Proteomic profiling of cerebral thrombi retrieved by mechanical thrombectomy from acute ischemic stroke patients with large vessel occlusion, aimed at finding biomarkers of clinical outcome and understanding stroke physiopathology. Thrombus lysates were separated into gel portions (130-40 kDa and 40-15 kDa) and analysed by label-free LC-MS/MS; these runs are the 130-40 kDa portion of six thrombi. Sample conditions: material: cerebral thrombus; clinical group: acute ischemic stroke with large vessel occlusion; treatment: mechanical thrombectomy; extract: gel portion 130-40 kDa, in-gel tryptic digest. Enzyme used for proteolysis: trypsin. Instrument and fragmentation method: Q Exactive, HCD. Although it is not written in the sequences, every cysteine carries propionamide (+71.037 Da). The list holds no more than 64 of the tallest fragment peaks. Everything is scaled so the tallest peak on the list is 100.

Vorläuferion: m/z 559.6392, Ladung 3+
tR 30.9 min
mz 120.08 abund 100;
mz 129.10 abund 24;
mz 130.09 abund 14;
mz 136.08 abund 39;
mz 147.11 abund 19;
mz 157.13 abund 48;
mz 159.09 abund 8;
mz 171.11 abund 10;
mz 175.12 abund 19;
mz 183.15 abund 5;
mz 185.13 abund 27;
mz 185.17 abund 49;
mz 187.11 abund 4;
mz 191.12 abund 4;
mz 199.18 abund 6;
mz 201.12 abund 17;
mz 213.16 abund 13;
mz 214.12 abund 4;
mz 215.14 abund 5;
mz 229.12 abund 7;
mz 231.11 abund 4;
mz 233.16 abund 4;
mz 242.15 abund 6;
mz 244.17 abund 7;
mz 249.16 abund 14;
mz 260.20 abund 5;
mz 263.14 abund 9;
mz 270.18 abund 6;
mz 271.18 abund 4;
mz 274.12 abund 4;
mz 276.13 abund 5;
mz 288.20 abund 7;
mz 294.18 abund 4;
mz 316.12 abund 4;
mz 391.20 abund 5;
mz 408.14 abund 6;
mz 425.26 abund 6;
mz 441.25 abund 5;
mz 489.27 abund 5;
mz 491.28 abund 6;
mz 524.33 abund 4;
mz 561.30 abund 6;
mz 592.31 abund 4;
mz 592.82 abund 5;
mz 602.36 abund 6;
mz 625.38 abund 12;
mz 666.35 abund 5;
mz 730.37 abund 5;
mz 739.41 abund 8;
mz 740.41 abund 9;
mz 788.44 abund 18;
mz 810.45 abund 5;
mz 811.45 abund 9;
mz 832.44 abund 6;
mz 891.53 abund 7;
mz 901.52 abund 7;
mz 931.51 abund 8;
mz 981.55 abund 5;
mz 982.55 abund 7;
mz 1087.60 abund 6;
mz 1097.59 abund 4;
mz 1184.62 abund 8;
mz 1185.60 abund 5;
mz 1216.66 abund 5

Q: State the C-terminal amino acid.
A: Arginine, i.e. R.

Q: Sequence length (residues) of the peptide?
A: Residues: 14.

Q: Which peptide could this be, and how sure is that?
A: ALLYEDALYTVLHR
Chance of being right: 98%

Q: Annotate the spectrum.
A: Y immonium = 136.08 | a2 = 157.13 | y1 = 175.12 | b2 = 185.13 | internal EDA = 316.12 | internal YED = 408.14 | y3 = 425.26 | y4 = 524.33 | y5 = 625.38 | y6 = 788.44 | y7 = 901.52 | y9 = 1087.60